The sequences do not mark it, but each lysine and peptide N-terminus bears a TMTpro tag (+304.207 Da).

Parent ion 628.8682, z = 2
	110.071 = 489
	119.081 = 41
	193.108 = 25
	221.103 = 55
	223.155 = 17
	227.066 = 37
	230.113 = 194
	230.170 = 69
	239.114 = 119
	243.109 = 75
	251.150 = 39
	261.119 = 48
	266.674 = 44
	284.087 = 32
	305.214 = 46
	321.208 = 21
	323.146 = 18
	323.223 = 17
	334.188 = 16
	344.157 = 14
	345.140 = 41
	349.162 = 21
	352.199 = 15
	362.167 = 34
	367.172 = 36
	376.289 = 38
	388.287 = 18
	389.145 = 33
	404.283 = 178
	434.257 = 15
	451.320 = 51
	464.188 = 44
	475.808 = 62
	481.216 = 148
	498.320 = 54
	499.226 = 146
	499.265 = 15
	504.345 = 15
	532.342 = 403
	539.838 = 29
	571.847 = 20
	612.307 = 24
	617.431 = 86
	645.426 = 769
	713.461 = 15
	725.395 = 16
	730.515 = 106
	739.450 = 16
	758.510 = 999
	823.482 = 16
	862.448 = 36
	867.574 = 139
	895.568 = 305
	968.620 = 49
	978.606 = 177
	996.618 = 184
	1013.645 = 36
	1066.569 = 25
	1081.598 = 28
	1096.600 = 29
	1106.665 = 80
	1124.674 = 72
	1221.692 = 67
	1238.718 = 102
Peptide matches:
1) VQLLHTQN (confidence 0.99)
Error: +0.7 ppm | Bond coverage: 7 of 7 | Neutral mass: 1255.722 Da | Residues the ladder does not order: none
Assignments: 261.12 = y_2, 362.17 = y_3, 499.23 = y_4, 612.31 = y_5, 725.40 = y_6, 404.28 = b_1, 532.34 = b_2, 645.43 = b_3, 758.51 = b_4, 895.57 = b_5, 996.62 = b_6, 1124.67 = b_7, 243.11 = y_2-H2O, 344.16 = y_3-H2O, 345.14 = y_3-NH3, 481.22 = y_4-H2O, 978.61 = b_6-H2O, 1106.67 = b_7-H2O, 376.29 = a_1, 504.35 = a_2, 617.43 = a_3, 730.52 = a_4, 867.57 = a_5, 968.62 = a_6, 221.10 = int. HT-H2O, 223.16 = int. LH-CO, 230.11 = int. TQ, 239.11 = int. HT, 251.15 = int. LH, 334.19 = int. LHT-H2O, 349.16 = int. HTQ-H2O, 352.20 = int. LHT, 367.17 = int. HTQ, 110.07 = imm(H), 305.21 = whole tag

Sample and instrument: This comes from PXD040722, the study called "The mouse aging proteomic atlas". The sample analysed here came from Mus musculus. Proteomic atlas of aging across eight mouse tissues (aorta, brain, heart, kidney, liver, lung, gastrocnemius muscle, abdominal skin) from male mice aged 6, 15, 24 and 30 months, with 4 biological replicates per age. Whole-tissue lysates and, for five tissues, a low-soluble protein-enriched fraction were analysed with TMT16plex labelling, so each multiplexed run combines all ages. Tissue pulverised in liquid nitrogen; whole-tissue lysate in Laemmli buffer or low-soluble fraction after SDS/water washes; S-Trap trypsin digestion, TMT16plex labelling, high-pH RP fractionation; nano-LC C18 on Orbitrap Fusion Lumos, positive DDA. Sample details: strain: C57BL/6J; genotype: wild type; mixed in run: ages 6, 15, 24 and 30 months. For digestion, trypsin was used. The instrument in this experiment was Orbitrap Fusion Lumos.